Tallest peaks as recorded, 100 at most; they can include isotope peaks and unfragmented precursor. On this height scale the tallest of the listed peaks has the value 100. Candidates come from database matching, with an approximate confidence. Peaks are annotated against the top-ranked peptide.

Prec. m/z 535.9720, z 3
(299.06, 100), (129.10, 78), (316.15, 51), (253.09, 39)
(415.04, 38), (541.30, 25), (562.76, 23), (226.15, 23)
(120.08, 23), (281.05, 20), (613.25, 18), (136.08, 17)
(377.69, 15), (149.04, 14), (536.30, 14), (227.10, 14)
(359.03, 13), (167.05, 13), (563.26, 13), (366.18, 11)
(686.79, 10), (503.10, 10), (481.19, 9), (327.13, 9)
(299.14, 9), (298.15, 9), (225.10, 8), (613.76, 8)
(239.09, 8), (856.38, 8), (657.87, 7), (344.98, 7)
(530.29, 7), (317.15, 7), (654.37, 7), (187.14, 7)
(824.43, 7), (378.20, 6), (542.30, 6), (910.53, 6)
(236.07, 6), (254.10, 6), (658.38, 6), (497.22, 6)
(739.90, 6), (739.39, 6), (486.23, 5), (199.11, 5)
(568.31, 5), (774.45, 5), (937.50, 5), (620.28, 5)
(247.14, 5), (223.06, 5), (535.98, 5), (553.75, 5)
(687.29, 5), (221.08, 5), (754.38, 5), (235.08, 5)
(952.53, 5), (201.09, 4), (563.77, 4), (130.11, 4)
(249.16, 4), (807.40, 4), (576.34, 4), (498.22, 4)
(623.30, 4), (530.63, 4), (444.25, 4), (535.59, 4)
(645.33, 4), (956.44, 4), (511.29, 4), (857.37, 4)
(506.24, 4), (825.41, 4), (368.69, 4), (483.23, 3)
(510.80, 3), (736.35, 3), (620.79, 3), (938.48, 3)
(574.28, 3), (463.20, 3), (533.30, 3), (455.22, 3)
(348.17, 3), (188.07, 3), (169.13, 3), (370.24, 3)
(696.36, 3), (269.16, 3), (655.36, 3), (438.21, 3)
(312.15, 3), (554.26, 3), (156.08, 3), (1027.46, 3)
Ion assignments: {"316.15": "y3 +PEA", "444.25": "y4 +K", "541.30": "y5 +P", "654.37": "y6 +I", "910.53": "y9 +GAK", "576.34": "y11(2+) +LQ", "657.87": "y12(2+) +Y", "739.39": "y13(2+) +Y", "455.22": "b3 +KYY", "568.31": "b4 +L", "696.36": "b5 +Q", "824.43": "b7 +GA", "952.53": "b8 +K", "533.30": "b9(2+) +I", "201.09": "y2-H2O", "298.15": "y3-H2O", "510.80": "y10-H2O(2+)", "511.29": "y10-NH3(2+)", "438.21": "b3-NH3", "736.35": "b6-NH3", "368.69": "b6-NH3(2+)", "807.40": "b7-NH3", "530.29": "p-NH3(3+)", "136.08": "Y immonium", "317.15": "y3 13C", "530.63": "p-NH3(3+) 13C", "542.30": "y5 13C", "658.38": "y12(2+) 13C", "739.90": "y13(2+) 13C"}
Match: KYYLQGAKIPKPEA 99%
Modified residues: none; Elemental formula: C76H120N18O20; Calculated monoisotopic mass: 1604.8926 Da; Precursor error: +1.0 ppm; Explained intensity: 23%; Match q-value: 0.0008; Measured neutral mass: 1604.894 Da

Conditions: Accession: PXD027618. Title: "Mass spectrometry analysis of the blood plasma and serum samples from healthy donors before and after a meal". The material is from Homo sapiens. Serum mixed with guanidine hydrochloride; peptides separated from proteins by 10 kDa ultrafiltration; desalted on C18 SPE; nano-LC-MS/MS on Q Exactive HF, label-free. Recorded for this sample: material: blood serum; clinical group: healthy; extract: endogenous peptides (below 10 kDa ultrafiltrate, C18 desalted). Which protease was used? None; the peptides were measured undigested. The peptides were measured on Q Exactive HF.